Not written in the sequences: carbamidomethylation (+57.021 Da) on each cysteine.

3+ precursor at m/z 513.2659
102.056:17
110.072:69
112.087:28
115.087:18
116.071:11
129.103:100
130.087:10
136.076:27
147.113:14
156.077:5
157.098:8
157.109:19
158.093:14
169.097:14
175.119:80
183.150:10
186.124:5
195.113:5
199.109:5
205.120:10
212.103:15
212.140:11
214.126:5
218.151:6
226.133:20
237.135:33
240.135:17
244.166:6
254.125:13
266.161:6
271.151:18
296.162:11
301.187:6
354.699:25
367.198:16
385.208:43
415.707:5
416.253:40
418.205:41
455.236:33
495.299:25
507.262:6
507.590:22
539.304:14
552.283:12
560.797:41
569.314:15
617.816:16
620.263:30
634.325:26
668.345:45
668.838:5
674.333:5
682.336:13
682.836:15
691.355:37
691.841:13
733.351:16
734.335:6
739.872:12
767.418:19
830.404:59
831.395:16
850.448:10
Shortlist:
1) RNPSPRPLSDNER [99%]
Calculated monoisotopic mass: 1536.7757 Da; Mass error: +0.1 ppm; Bond coverage: 10 of 12; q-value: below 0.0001; From protein: Cyclin-dependent kinases regulatory subunit (NCU02079, Q7SEY5); Position in protein: 13-25; Taxon: Neurospora crassa; Measured neutral mass: 1536.776 Da
Fragment annotation: y1 175.12 | y3 418.21 | y5 620.26 | y6 733.35 | y7 830.40 | y7^2+ 415.71 | y11^2+ 634.33 | y12^2+ 691.36 | b2 271.15 | b4 455.24 | b5 552.28 | b6^2+ 354.70 | b10^2+ 560.80 | b11^2+ 617.82 | b12^2+ 682.34 | y1-H2O 157.11 | y1-NH3 158.09 | y12-NH3^2+ 682.84 | b2-NH3 254.13 | parent-H2O^3+ 507.26 | parent-NH3^3+ 507.59 | imm. E 102.06 | imm. R-NH3 112.09

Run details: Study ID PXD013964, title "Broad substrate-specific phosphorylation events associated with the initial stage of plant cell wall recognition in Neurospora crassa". The sample was sourced from Neurospora crassa. Recorded for this sample: strain: FGSC 2489; genotype: wild type; medium: Vogel's salts, pre-grown on 2% sucrose; treatment: D-galacturonic acid + L-rhamnose; dose: 1 mM each; time: 2 minute. Peptides were produced with trypsin as the protease. Source instrument: Q Exactive.